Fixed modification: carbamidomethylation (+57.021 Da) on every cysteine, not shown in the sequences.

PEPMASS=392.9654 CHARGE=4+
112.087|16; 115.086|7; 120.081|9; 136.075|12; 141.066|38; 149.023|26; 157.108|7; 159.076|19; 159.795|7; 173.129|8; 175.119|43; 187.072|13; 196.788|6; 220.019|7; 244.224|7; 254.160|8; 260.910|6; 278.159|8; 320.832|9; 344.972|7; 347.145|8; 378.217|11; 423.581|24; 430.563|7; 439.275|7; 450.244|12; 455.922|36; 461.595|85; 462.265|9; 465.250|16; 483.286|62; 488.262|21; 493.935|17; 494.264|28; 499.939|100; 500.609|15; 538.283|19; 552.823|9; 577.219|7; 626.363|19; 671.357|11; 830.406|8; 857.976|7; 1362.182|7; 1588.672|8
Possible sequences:
- ADNFRPLSISHRR, confident
PTMs: none
Elemental formula: C67H109N25O19
Bonds covered: 7 of 12
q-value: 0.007
Residues the ladder does not order: F4-R5, P6-L7, S8-I9, S10-R12
Ions assigned:
m/z 175.119: y1
m/z 278.159: y4²⁺
m/z 378.217: y6²⁺
m/z 483.286: y8²⁺
m/z 423.581: y10³⁺
m/z 461.595: y11³⁺
m/z 499.939: y12³⁺
m/z 187.072: b2
m/z 157.108: y1-H2O
m/z 538.283: y4-NH3
m/z 552.823: y9-NH3²⁺
m/z 626.363: y10-NH3²⁺
m/z 159.076: a2
m/z 254.160: int. RP
m/z 112.087: Imm-R-NH3
m/z 120.081: Imm-F

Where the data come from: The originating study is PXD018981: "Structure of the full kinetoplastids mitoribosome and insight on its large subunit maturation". The study covers Leishmania tarentolae and Trypanosoma cruzi cruzi. Proteolysis: trypsin. The measurements were made on Q Exactive.